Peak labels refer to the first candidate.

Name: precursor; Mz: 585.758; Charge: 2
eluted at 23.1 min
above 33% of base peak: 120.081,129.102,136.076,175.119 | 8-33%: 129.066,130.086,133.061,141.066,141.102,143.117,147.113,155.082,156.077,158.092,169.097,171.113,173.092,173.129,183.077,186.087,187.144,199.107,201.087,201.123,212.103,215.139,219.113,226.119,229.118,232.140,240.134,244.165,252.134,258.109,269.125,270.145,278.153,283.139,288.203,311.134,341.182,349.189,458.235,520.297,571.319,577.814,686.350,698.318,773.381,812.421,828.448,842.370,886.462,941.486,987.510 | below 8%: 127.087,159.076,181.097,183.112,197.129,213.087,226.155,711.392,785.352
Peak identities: 147.113 y(1) +K, 278.153 y(2) +M, 349.189 y(3) +A, 698.318 y(6) +DSF, 785.352 y(7) +S, 842.370 y(8) +G, 201.087 b(2) +EA, 258.109 b(3) +G, 129.102 y(1)-H2O, 130.086 y(1)-NH3, 183.077 b(2)-H2O, 311.134 b(4)-H2O, 173.092 a(2), 186.087 GAG internal, 120.081 imm F
Peptide call: EAGAGSDSFAMK
Reliability: 0.99
Close rivals: none found
Molecular formula: C48H75N13O19S | Share of listed intensity explained: 34% | Bonds covered: 8 of 11 | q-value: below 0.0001 | Protein match: Short/branched chain specific acyl-CoA dehydrogenase, mitochondrial (Acadsb, Q9DBL1) | Position in protein: 178-189 | Protein's organism: Mus musculus | Residues whose order the peaks leave open: E1-A2, D7-F9

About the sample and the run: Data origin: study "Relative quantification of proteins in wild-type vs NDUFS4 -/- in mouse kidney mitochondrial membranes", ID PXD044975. Biological source: Mus musculus. Sample conditions: material: kidney mitochondrial membranes; genotype: Ndufs4 knockout (-/-); health: Leigh syndrome model; time: age 4-5 weeks. Digestion enzyme: trypsin. MS instrument: Q Exactive HF | fragmentation: HCD.